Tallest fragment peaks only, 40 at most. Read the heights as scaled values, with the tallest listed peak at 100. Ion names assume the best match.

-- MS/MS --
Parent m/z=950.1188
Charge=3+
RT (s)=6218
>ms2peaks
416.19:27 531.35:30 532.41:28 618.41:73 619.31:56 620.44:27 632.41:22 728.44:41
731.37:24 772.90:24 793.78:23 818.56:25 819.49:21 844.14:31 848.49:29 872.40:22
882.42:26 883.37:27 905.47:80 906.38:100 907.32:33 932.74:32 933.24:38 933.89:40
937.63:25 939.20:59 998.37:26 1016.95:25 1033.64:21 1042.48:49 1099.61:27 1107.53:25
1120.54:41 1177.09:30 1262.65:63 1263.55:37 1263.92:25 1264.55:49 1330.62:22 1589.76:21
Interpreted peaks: 416.19 (y3), 531.35 (y4), 618.41 (y5), 731.37 (y6), 818.56 (y7), 905.47 (y8), 1262.65 (y11), 933.89 (y17²⁺), 632.41 (b6), 882.42 (b8), 793.78 (b15²⁺), 1263.55 (y11+i)
Call: SDEATQHITEATSTNPLFSSLSDLQR (fairly high)
Modified residues: none
Molecular formula: C119H190N34O47
Error: -6.2 ppm
Share of listed intensity explained: 33%
Species: Prymnesium parvum
Observed mass: 2847.335 Da
Residues the ladder does not order: S1-Q6, H7-I8, E10-N15, P16-F18, L24-R26

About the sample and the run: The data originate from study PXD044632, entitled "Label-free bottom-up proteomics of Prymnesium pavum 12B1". The sample originates from Prymnesium parvum. Proteins were proteolysed with trypsin. Data were collected with CID fragmentation on Orbitrap Fusion. Fragment masses are of low resolution, good to about 0.5 m/z.